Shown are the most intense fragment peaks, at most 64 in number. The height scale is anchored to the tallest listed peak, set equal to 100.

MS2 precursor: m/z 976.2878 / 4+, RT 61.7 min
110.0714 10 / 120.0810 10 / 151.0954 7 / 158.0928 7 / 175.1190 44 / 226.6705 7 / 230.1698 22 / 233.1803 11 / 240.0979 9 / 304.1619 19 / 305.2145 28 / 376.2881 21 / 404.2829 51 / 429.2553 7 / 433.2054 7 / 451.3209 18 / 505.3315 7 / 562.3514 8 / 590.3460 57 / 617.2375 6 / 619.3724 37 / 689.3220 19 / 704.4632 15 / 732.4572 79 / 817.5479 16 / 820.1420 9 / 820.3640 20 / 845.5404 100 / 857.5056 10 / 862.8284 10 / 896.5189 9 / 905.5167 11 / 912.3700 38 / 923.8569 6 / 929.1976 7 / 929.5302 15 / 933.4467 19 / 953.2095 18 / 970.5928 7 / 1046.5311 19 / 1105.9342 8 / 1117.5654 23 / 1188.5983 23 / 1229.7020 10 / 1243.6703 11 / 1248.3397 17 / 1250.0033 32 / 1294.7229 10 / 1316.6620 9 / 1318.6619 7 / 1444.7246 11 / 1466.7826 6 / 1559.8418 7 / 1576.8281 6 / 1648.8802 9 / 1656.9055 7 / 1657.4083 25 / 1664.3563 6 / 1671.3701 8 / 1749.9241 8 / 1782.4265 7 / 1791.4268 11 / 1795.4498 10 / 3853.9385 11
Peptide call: (tmtpro)-VGEPVALSEEERLK(tmtpro)LAQQQAALLMQQEER [very strong]
Modified residues: a TMTpro tag on the N-terminus and a TMTpro tag on K14
Backbone bonds with an ion: 15 of 28
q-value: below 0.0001
Protein match: Splicing factor 3B subunit 2 (SF3B2, Q13435)
Position in protein: 135-163
Organism: Homo sapiens
Measured neutral mass: 3901.122 Da
Order not shown by the fragments: G2-E3, P4-A6, S8-Q17
Fragment annotation: 590.35 is b3, 404.28 is b1, 175.12 is y1, 305.21 is whole tag, 1657.41 is y26^2+ M+1, 1117.57 is y9, 1188.60 is y10, 376.29 is a1, 820.36 is y6, 1046.53 is y8, 689.32 is y5, 304.16 is y2, 933.45 is y7, 929.53 is b20^3+ M+1, 905.52 is b19^3+, 857.51 is b6, 1229.70 is b17^2+, 862.83 is b18^3+, 1316.66 is y11, 820.14 is b17^3+, 1749.92 is y28^2+, 562.35 is a3, 1656.91 is y26^2+, 429.26 is ALLM internal, 158.09 is y1-17, 970.59 is b7, 929.20 is b20^3+, 433.21 is y3, 1466.78 is y22^2+

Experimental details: The biological source of the sample is Homo sapiens. Sample details: strain: LNCaP; material: nuclear lysate. The digesting enzyme was trypsin. Fragmentation was carried out by HCD, with Orbitrap Exploris 480 as the instrument.